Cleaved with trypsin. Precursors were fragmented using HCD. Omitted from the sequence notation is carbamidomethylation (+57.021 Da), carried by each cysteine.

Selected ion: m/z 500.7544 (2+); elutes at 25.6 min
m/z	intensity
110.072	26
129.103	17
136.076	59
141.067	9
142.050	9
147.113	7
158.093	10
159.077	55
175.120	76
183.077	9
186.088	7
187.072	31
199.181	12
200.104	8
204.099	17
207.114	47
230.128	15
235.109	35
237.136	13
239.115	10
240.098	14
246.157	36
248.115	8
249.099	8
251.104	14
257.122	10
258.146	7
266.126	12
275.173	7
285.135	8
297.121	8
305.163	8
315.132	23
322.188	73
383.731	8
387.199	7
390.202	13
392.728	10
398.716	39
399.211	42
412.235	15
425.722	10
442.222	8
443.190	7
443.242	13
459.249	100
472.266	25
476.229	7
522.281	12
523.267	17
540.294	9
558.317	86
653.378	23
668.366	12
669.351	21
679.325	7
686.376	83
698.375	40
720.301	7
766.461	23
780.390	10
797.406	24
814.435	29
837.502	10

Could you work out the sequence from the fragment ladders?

The precursor at m/z 500.7544 with charge 2+ has a neutral mass of 999.494 Da.

Beginning at water plus a proton (19.018), read the y ions from the C-terminus:
y1 175.120: +156.102 = R
y2 322.188: +147.068 = F
y3 459.249: +137.061 = H
y4 558.317: +99.068 = V
y5 686.376: +128.059 = Q
y6 814.435: +128.059 = Q
Delta (MH+ - last y): 186.07 = a gap that fits W, or A + D, or E + G (order open)

We read the b series from the N-terminus, starting from a proton (1.007):
b 187.072: +186.065 = a gap that fits W, or A + D, or E + G (order open)
b 315.132: +128.060 = Q
b 443.190: +128.058 = Q
b 679.325: +236.135 = a gap that fits H + V (order open)
From the last b ion to the whole peptide (MH+, less water): 303.17 = a gap that fits F + R (order open)

What the steps support is [186.065]QQVHFR; they leave the rest open.

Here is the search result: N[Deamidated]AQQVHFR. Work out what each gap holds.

Gap 186.065 -> N[Deamidated]A (186.064)
The peptide's calculated mass is 999.489 Da.

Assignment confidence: almost certain
Annotation: imm H at 110.072; y1-NH3 at 158.093; a2 at 159.077; y1 at 175.120; b2 at 187.072; int AQ at 200.104; int VH at 237.136; int HF at 285.135; b3-H2O at 297.121; y2-NH3 at 305.163; b3 at 315.132; y2 at 322.188; y6-NH3 2+ at 399.211; y3-NH3 at 442.222; b4 at 443.190; y7 2+ at 443.242; y3 at 459.249; y4 at 558.317; y5-NH3 at 669.351; b6 at 679.325; y5 at 686.376; y6-NH3 at 797.406; y6 at 814.435
Probably co-isolated: YALIQHQK/2 at m/z 500.78, with y1 at 147.113; b2 at 235.109; y2 at 275.173; y3 at 412.235; y4 at 540.294; y5 at 653.378; y6 at 766.461; y7 at 837.502